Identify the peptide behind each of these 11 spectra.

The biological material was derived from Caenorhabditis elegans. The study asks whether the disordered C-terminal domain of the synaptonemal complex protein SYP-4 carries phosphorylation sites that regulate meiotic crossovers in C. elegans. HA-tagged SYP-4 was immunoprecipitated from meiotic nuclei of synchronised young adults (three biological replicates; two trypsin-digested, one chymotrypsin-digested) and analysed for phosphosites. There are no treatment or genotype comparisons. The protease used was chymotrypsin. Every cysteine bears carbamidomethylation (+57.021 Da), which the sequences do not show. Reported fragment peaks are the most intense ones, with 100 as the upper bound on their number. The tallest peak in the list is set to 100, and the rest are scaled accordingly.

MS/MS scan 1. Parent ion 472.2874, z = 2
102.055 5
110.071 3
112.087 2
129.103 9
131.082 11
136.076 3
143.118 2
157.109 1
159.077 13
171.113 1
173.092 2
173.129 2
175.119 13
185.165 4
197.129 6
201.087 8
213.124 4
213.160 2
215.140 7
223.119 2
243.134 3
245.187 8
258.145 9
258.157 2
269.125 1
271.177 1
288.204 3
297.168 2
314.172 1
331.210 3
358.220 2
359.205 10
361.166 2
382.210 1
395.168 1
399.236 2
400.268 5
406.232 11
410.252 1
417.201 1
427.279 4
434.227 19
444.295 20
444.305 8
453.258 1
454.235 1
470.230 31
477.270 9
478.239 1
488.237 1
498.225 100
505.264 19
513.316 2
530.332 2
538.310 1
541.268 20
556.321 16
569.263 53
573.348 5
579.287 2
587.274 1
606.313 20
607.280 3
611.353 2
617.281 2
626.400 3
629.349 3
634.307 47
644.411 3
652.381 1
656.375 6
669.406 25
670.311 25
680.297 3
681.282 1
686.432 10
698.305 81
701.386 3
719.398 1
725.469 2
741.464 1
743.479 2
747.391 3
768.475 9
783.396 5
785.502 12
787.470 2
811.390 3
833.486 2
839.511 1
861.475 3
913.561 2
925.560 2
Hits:
1. SAVIERIR	confident
Calculated mass: 942.5611 Da; Mass error: -0.9 ppm; Species: Caenorhabditis elegans
Peaks accounted for: imm. E at 102.055 | imm. R-17 at 112.087 | a2 at 131.082 | y1-18 at 157.109 | b2 at 159.077 | y1 at 175.119 | b3 at 258.145 | y2-17 at 271.177 | y2 at 288.204 | y3-17 at 427.279 | y3 at 444.305 | y4-17 at 556.321 | y4 at 573.348 | b6 at 656.375 | y5-17 at 669.406 | y5 at 686.432 | y6-17 at 768.475 | y6 at 785.502 | y7-17 at 839.511

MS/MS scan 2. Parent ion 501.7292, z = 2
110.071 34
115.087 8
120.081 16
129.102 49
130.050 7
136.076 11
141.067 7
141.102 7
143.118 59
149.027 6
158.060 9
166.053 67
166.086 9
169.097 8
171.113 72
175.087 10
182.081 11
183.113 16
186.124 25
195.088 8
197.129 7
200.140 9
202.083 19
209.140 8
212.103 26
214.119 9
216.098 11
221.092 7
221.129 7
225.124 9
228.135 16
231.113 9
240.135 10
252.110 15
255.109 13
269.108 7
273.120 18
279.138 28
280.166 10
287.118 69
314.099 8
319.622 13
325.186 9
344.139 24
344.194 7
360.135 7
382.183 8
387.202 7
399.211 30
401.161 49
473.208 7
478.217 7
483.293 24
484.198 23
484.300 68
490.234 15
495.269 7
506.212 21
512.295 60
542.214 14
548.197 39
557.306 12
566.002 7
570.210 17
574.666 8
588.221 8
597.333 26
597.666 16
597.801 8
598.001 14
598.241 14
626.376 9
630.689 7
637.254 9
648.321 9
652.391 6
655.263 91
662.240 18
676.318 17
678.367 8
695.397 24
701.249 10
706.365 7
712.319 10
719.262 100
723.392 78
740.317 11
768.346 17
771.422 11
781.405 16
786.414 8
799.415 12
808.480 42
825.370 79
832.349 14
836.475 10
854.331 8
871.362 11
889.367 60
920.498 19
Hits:
1. IGLGNM[Oxidation]GGHM	fairly confident
Calculated mass: 1001.4423 Da; Mass error: +1.6 ppm; Species: Caenorhabditis elegans
Peaks accounted for: imm. H at 110.071 | a2 at 143.118 | b2 at 171.113 | internal GLG at 228.135 | internal GGH at 252.110 | y2-18 at 269.108 | y2 at 287.118 | y3 at 344.139 | y7(2+) at 360.135 | y4 at 401.161 | y5-64 at 484.198 | y5 at 548.197 | y6-64 at 598.241 | y7-64 at 655.263 | y6 at 662.240 | y7 at 719.262 | y8-64 at 768.346 | y9-64 at 825.370 | y8 at 832.349 | y9 at 889.367

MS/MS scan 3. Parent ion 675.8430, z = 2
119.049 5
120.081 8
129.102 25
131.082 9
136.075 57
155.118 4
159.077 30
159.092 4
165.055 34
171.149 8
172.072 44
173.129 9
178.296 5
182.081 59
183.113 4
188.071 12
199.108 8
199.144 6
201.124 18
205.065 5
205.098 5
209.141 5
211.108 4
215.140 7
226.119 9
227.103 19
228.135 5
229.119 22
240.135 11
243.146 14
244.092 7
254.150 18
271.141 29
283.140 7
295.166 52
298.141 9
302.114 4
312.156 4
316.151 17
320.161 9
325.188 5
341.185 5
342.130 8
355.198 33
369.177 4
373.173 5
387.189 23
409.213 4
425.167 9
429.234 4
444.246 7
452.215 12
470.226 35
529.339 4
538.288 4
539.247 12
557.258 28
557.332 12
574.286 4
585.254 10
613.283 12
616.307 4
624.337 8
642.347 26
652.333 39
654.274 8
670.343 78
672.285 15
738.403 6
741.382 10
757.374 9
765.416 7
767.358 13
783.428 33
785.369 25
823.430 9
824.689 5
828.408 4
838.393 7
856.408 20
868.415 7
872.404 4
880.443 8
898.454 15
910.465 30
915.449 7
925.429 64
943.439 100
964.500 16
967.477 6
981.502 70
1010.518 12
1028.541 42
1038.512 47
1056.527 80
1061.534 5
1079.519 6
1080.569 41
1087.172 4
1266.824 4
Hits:
1. ASIDPEKDSIIY	confident
Calculated mass: 1349.6715 Da; Mass error: -0.0 ppm; Species: Caenorhabditis elegans
Peaks accounted for: a2 at 131.082 | imm. Y at 136.075 | b2 at 159.077 | y1 at 182.081 | b3-18 at 254.150 | y2 at 295.166 | internal SID-18 at 298.141 | internal SID at 316.151 | internal DPE at 342.130 | internal PEK at 355.198 | b4-18 at 369.177 | internal EKD at 373.173 | b4 at 387.189 | internal DSII at 429.234 | internal KDSI at 444.246 | internal DPEK at 470.226 | internal PEKDS at 557.258 | b6 at 613.283 | internal PEKDSI at 670.343 | y6 at 738.403 | b7 at 741.382 | a8 at 828.408 | b8-18 at 838.393 | b8 at 856.408 | a9 at 915.449 | b9-18 at 925.429 | b9 at 943.439 | y8 at 964.500 | b10-18 at 1038.512 | b10 at 1056.527 | y9 at 1079.519

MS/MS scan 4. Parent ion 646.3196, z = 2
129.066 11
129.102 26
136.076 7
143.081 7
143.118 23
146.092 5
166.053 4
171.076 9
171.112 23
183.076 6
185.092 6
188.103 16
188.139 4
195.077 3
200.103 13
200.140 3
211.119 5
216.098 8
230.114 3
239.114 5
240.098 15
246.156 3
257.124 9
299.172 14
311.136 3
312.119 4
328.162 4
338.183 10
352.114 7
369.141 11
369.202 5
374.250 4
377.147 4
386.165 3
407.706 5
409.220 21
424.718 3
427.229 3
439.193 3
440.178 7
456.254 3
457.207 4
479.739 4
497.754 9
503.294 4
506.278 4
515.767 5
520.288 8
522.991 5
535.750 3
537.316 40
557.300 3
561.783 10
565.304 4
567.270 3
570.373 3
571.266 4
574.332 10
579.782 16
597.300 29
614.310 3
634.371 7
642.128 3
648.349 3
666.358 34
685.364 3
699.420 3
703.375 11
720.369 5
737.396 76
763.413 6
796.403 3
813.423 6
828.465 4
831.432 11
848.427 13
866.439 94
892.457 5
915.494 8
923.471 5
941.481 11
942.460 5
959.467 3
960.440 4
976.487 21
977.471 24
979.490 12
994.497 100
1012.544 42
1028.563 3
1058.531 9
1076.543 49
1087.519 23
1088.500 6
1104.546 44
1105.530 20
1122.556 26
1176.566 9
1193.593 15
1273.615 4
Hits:
1. NTPSEEKRIAM[Oxidation]	fairly confident
Calculated mass: 1290.6238 Da; Mass error: +0.7 ppm; Species: Caenorhabditis elegans
Peaks accounted for: y1 at 166.053 | a2 at 188.103 | b2 at 216.098 | y4 at 506.278 | y5-64 at 570.373 | y5 at 634.371 | y6-64 at 699.420 | y6 at 763.413 | y7 at 892.457 | y8-64 at 915.494 | b8 at 942.460 | y8 at 979.490 | y9-64 at 1012.544 | y9-18 at 1058.531 | y9 at 1076.543

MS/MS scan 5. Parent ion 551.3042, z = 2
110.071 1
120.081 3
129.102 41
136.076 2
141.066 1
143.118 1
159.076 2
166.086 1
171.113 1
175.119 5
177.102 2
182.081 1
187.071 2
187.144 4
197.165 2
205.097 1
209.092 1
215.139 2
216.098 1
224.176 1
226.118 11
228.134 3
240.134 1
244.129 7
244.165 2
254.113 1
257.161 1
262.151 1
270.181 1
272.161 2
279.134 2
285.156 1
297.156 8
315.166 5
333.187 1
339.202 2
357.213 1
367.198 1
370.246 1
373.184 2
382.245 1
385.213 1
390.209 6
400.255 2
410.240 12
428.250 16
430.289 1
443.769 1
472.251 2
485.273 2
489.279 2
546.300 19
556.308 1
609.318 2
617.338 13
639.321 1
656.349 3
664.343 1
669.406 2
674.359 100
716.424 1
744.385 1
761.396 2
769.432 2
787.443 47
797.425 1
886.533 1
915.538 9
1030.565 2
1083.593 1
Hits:
1. ADKLGAGVGASR	confident
Calculated mass: 1100.5938 Da; Mass error: +0.0 ppm; Species: Caenorhabditis elegans
Peaks accounted for: internal LG-28 at 143.118 | a2 at 159.076 | internal LG at 171.113 | y1 at 175.119 | b2 at 187.071 | internal GAS at 216.098 | internal AGV at 228.134 | internal DK at 244.129 | y2 at 262.151 | internal GAGV at 285.156 | b3-18 at 297.156 | b3 at 315.166 | y3 at 333.187 | internal DKL at 357.213 | internal KLGA at 370.246 | y4-17 at 373.184 | b9(2+) at 385.213 | y4 at 390.209 | a4 at 400.255 | b4-18 at 410.240 | b4 at 428.250 | y5-17 at 472.251 | b5 at 485.273 | y5 at 489.279 | y6 at 546.300 | b6 at 556.308 | y7 at 617.338 | y8-18 at 656.349 | y8 at 674.359 | y9 at 787.443 | y10 at 915.538 | y11 at 1030.565

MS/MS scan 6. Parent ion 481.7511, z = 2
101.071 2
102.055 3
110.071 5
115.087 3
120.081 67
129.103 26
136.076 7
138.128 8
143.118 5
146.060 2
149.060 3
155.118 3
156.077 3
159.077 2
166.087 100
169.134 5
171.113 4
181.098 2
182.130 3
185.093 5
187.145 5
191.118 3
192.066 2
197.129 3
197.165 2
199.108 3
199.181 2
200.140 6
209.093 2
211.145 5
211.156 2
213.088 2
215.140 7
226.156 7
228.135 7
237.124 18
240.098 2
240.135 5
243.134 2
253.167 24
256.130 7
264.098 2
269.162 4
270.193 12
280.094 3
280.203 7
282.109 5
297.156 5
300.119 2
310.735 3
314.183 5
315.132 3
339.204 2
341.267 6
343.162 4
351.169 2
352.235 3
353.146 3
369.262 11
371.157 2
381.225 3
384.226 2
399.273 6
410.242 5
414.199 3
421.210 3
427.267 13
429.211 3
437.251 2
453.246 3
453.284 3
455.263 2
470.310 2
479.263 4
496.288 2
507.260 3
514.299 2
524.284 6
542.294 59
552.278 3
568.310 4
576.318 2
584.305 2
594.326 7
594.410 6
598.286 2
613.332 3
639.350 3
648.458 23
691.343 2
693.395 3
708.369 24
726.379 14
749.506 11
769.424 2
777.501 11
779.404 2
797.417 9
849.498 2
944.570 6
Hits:
1. KANLDPSAF	confident
Calculated mass: 961.4869 Da; Mass error: +0.8 ppm; Species: Caenorhabditis elegans
Peaks accounted for: imm. F at 120.081 | internal SA at 159.077 | y1 at 166.087 | b2-18 at 182.130 | internal PS at 185.093 | b2 at 200.140 | internal DP at 213.088 | internal NL at 228.135 | y2 at 237.124 | internal PSA at 256.130 | internal DPS-18 at 282.109 | b3-17 at 297.156 | internal DPS at 300.119 | b3 at 314.183 | internal NLD at 343.162 | internal DPSA at 371.157 | a4 at 399.273 | b4-17 at 410.242 | internal ANLD at 414.199 | y4 at 421.210 | b4 at 427.267 | a5 at 514.299 | b5-18 at 524.284 | b5 at 542.294 | b6 at 639.350 | b7-18 at 708.369 | b7 at 726.379 | a8 at 769.424 | b8-18 at 779.404 | b8 at 797.417

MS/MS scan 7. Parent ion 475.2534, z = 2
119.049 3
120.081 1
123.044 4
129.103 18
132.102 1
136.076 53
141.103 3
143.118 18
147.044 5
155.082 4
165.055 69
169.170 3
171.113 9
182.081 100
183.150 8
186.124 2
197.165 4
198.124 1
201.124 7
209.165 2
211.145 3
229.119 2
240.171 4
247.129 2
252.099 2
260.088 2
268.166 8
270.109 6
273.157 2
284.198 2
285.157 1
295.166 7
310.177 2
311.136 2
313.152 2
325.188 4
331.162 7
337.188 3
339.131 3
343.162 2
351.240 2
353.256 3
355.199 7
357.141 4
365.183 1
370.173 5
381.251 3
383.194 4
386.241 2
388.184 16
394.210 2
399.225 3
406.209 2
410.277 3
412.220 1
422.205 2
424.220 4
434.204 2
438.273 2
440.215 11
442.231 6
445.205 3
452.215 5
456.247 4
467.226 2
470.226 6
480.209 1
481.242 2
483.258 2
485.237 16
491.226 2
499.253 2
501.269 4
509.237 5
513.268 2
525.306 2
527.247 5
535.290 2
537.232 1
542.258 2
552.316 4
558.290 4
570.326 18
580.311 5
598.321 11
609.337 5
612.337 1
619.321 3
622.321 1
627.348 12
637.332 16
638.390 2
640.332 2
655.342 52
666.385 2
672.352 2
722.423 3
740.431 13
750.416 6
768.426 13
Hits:
1. KSDGPIGLY	confident
Calculated mass: 948.4916 Da; Mass error: +0.6 ppm
Peaks accounted for: imm. Y at 136.076 | internal IG-28 at 143.118 | internal GP at 155.082 | internal IG at 171.113 | y1 at 182.081 | internal PI-28 at 183.150 | b2-18 at 198.124 | internal PI at 211.145 | internal SDG at 260.088 | internal GPI at 268.166 | internal DGP at 270.109 | internal IGL at 284.198 | y2 at 295.166 | b3-18 at 313.152 | internal GPIG at 325.188 | b3 at 331.162 | internal SDGP at 357.141 | b4-18 at 370.173 | internal PIGL at 381.251 | internal DGPI at 383.194 | b4 at 388.184 | b5-18 at 467.226 | b5 at 485.237 | a6 at 570.326 | b6-18 at 580.311 | b6 at 598.321 | a7 at 627.348 | b7-18 at 637.332 | b7 at 655.342 | a8 at 740.431 | b8-18 at 750.416 | b8 at 768.426

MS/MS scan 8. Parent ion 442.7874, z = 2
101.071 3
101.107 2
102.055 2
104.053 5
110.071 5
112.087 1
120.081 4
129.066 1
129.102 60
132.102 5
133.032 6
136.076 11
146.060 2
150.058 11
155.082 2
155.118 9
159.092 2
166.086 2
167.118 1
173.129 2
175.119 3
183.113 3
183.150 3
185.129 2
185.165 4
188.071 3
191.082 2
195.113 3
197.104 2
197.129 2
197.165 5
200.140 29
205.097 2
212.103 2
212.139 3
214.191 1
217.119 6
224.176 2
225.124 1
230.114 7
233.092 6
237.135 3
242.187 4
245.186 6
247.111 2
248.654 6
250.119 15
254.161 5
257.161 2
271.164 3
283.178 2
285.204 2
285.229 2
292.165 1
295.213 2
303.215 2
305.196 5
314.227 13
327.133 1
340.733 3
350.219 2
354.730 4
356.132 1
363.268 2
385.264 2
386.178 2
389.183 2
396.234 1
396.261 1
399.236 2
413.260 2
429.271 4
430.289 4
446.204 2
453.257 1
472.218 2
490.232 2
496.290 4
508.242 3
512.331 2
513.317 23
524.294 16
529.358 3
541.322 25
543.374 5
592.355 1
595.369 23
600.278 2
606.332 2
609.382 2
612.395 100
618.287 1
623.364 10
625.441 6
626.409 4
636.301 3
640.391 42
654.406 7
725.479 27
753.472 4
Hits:
1. KRGAQVIL	confident
Calculated mass: 883.5603 Da; Mass error: -0.1 ppm
Peaks accounted for: imm. Q at 101.071 | a1 at 101.107 | imm. R-17 at 112.087 | y1 at 132.102 | y2 at 245.186 | b5(2+) at 271.164 | b2 at 285.204 | a3 at 314.227 | b4-17 at 396.234 | b4 at 413.260 | b5-17 at 524.294 | b5 at 541.322 | a6 at 612.395 | b6-17 at 623.364 | b6 at 640.391 | a7 at 725.479 | b7 at 753.472

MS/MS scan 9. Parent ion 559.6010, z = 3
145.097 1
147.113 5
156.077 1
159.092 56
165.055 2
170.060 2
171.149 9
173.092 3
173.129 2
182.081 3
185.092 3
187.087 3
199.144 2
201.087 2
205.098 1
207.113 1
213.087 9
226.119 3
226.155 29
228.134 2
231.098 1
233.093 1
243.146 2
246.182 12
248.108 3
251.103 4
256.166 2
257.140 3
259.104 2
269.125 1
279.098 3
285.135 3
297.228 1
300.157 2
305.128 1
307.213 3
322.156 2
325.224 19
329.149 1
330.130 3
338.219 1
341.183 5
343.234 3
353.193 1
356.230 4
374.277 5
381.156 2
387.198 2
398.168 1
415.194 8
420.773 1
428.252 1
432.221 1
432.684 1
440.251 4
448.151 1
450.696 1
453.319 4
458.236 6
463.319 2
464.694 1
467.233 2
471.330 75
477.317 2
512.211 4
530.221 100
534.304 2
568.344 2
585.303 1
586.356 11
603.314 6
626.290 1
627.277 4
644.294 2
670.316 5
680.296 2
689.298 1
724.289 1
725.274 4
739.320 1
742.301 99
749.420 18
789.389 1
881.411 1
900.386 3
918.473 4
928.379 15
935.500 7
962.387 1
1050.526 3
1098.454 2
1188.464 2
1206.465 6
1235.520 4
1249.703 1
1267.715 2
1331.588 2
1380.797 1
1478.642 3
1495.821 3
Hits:
1. REEDPDWYDPKVK	confident
Calculated mass: 1675.7842 Da; Mass error: -1.8 ppm; Species: Caenorhabditis elegans
Peaks accounted for: y1 at 147.113 | imm. W at 159.092 | internal DP-28 at 185.092 | internal DP at 213.087 | internal PK at 226.155 | y2 at 246.182 | internal YD-28 at 251.103 | b2-17 at 269.125 | internal YD at 279.098 | internal PKV at 325.224 | internal DPK at 341.183 | y3 at 374.277 | a3 at 387.198 | b3-17 at 398.168 | b3 at 415.194 | internal DPKV at 440.251 | y4-18 at 453.319 | b7(2+) at 464.694 | y4 at 471.330 | b4-18 at 512.211 | b4 at 530.221 | y5-18 at 568.344 | y5 at 586.356 | b5 at 627.277 | b6-18 at 724.289 | b6-17 at 725.274 | b6 at 742.301 | y6 at 749.420 | a7 at 900.386 | y7-17 at 918.473 | b7 at 928.379 | y7 at 935.500 | y8 at 1050.526 | b9-18 at 1188.464 | b9 at 1206.465

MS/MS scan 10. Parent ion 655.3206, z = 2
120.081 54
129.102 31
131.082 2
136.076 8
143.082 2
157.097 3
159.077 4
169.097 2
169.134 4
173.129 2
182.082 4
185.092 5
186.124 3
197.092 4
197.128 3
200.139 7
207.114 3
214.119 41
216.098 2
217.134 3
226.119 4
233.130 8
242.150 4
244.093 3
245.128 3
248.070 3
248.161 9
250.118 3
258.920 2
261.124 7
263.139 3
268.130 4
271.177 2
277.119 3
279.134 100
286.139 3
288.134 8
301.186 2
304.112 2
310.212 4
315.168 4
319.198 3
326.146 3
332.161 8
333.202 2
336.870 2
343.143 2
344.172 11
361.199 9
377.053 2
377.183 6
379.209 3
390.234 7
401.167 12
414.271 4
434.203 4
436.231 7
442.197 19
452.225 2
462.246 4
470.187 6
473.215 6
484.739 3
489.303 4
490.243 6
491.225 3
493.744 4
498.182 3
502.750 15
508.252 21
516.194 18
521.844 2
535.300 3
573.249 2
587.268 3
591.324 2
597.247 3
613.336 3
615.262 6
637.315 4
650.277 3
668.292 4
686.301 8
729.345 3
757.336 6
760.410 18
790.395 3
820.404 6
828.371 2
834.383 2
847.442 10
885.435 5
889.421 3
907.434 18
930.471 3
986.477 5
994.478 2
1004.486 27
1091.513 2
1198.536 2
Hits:
1. ASFPSTDDVAAKT	fairly confident
Calculated mass: 1308.6198 Da; Mass error: +5.3 ppm
Peaks accounted for: imm. F at 120.081 | a2 at 131.082 | b2 at 159.077 | internal VAA at 242.150 | y2 at 248.161 | internal PST-18 at 268.130 | internal AAK at 271.177 | internal PST at 286.139 | b3-18 at 288.134 | y3-18 at 301.186 | internal STD at 304.112 | y3 at 319.198 | internal SFP at 332.161 | y4 at 390.234 | internal PSTD at 401.167 | y5 at 489.303 | y10-18(2+) at 493.744 | y10(2+) at 502.750 | internal PSTDD at 516.194 | b12-17(2+) at 587.268 | internal PSTDDV at 615.262 | y8 at 820.404 | y9-18 at 889.421 | y9 at 907.434 | y10-18 at 986.477 | y10 at 1004.486

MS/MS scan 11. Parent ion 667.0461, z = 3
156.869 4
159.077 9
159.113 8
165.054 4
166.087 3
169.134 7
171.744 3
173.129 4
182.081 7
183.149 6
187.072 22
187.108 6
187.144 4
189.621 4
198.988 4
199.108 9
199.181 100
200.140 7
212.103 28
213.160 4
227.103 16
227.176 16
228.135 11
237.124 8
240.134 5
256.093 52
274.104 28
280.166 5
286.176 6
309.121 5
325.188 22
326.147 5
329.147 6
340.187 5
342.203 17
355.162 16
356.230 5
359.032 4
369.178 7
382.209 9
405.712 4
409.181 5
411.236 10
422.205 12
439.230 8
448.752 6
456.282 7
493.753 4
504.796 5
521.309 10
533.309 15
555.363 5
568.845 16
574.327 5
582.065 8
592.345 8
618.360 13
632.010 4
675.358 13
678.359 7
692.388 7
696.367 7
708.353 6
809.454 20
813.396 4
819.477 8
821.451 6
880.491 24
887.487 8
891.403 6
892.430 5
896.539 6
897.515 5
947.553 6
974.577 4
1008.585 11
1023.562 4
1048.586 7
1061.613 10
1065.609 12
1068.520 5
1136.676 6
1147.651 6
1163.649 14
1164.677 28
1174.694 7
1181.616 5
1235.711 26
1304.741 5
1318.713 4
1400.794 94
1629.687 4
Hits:
1. LIDASVPELNKNIAKGVAF	confident
Calculated mass: 1998.1150 Da; Mass error: +0.7 ppm; Species: Caenorhabditis elegans
Peaks accounted for: y1 at 166.087 | a2 at 199.181 | b2 at 227.176 | internal GVA at 228.135 | y2 at 237.124 | internal DAS-18 at 256.093 | internal DAS at 274.104 | internal PEL at 340.187 | b3 at 342.203 | internal LNK at 356.230 | y5 at 521.309 | y6 at 592.345 | y13-17(2+) at 692.388 | internal PELNKN at 696.367 | y8 at 819.477 | y10 at 1061.613 | y11 at 1174.694 | y13 at 1400.794